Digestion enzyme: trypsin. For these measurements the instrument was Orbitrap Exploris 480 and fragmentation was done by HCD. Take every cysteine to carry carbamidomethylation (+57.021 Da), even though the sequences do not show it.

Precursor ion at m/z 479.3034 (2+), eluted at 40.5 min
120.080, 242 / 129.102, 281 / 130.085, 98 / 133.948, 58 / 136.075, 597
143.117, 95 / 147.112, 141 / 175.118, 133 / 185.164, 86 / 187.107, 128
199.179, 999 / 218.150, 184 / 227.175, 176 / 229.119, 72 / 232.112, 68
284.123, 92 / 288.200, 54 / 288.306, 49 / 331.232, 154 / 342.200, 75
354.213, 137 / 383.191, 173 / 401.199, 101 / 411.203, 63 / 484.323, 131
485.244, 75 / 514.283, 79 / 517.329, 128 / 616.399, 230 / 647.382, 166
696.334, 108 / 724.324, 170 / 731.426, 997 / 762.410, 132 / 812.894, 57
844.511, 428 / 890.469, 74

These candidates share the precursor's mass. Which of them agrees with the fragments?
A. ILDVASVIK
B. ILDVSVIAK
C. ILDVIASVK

The answer is B. The b and y ions that match come to 7 for A, 9 for B and 7 for C.

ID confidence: 0.99
Explained peaks:
129.102: y1-H2O
130.085: y1-NH3
147.112: y1
187.107: internal-VS
199.179: a2
218.150: y2
227.175: b2
229.119: internal-LD
331.232: y3
342.200: b3
401.199: internal-DVSV
517.329: y5
616.399: y6
731.426: y7
844.511: y8